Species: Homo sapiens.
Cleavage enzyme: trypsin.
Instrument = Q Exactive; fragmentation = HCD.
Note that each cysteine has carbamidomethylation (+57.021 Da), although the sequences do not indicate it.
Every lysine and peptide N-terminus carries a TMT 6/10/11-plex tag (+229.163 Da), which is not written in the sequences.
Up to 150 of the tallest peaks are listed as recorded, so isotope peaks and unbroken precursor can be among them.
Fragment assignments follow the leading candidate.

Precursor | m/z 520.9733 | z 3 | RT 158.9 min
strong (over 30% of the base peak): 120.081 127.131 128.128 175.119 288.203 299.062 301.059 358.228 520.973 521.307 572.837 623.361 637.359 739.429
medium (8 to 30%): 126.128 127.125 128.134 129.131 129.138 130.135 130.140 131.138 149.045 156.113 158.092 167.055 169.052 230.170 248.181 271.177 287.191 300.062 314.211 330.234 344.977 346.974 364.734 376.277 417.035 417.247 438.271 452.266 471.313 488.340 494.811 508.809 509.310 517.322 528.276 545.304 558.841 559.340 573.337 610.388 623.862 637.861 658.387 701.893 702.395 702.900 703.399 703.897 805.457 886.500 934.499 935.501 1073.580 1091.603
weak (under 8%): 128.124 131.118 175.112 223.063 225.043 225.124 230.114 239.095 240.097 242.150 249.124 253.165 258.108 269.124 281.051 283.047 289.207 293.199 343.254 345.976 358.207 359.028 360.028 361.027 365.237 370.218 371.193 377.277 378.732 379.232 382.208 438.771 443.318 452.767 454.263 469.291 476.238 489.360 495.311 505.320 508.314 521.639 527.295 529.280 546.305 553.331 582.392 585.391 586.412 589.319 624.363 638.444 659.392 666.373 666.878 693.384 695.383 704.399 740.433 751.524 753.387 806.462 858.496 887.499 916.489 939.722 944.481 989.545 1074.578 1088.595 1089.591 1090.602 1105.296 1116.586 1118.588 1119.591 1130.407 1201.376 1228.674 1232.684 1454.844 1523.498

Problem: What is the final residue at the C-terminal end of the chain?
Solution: R (arginine).

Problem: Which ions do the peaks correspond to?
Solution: 120.081 -> immonium F, 126.128 -> tag reporter, 127.125 -> tag reporter, 127.131 -> tag reporter, 128.124 -> tag reporter, 128.128 -> tag reporter, 128.134 -> tag reporter, 129.131 -> tag reporter, 129.138 -> tag reporter, 130.135 -> tag reporter, 130.140 -> tag reporter, 131.138 -> tag reporter, 158.092 -> y1-NH3, 175.119 -> y1, 230.114 -> internal QE-CO, 230.170 -> cleaved tag, 240.097 -> internal QE-H2O, 242.150 -> internal LQ, 258.108 -> internal QE, 271.177 -> y2-NH3, 287.191 -> b1, 288.203 -> y2, 289.207 -> y2 M+1, 314.211 -> b4^2, 330.234 -> a2, 358.228 -> b2, 370.218 -> b5-NH3^2, 371.193 -> internal LQE, 378.732 -> b5^2, 379.232 -> b5^2 M+1, 417.247 -> y3, 443.318 -> a3, 452.266 -> b6^2, 452.767 -> b6^2 M+1, 471.313 -> b3, 508.809 -> b7^2, 509.310 -> b7^2 M+1, 520.973 -> p^3, 521.307 -> p^3 M+1, 521.639 -> p^3 M+2, 527.295 -> y4-H2O, 528.276 -> y4-NH3, 529.280 -> y4-NH3 M+1, 545.304 -> y4, 546.305 -> internal LREF, 572.837 -> b8^2, 573.337 -> b8^2 M+1, 610.388 -> b4-NH3, 637.359 -> b9^2, 637.861 -> b9^2 M+1, 658.387 -> y5, 659.392 -> y5 M+1, 739.429 -> b5-NH3, 740.433 -> b5-NH3 M+1, 805.457 -> y6, 806.462 -> y6 M+1, 886.500 -> b6-NH3, 887.499 -> b6-NH3 M+1, 916.489 -> y7-H2O, 934.499 -> y7, 935.501 -> y7 M+1, 1073.580 -> y8-NH3, 1074.578 -> y8-NH3 M+1, 1090.602 -> y8

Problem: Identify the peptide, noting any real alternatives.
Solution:
- GALREFLQELR (0.99)

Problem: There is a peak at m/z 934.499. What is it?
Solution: Identity of m/z 934.499: y7 - the last 7 residues (EFLQELR), charge 1+.

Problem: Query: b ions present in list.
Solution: b1, b2, b3, b4, b5, b6, b7, b8 and b9.

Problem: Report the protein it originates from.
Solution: Rootletin (CROCC, Q5TZA2), residues 1509 to 1519.

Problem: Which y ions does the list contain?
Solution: y1, y2, y3, y4, y5, y6, y7 and y8.